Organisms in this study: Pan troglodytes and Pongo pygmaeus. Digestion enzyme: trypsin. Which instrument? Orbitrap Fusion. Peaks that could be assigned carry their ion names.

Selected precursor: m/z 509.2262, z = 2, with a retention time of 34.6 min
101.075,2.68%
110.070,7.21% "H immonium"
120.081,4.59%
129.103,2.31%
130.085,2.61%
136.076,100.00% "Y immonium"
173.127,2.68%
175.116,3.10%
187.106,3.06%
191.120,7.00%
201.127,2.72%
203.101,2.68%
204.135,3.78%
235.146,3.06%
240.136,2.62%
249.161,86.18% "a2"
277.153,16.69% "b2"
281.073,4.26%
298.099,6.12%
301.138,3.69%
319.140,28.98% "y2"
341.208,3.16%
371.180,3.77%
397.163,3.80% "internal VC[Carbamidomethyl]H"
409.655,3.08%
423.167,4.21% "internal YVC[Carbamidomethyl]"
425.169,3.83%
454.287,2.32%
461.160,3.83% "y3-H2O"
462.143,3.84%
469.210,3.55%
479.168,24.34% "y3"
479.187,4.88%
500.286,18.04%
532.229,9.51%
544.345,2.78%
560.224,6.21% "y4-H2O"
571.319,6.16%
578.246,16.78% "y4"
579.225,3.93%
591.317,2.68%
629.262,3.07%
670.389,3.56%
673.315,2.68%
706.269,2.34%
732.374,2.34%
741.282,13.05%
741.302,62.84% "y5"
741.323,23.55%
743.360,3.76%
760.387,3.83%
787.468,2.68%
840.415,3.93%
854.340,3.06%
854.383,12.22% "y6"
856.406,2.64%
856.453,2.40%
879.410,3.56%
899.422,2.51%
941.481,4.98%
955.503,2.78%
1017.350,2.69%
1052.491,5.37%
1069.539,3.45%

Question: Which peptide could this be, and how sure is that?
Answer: YLYVC[Carbamidomethyl]HY, secure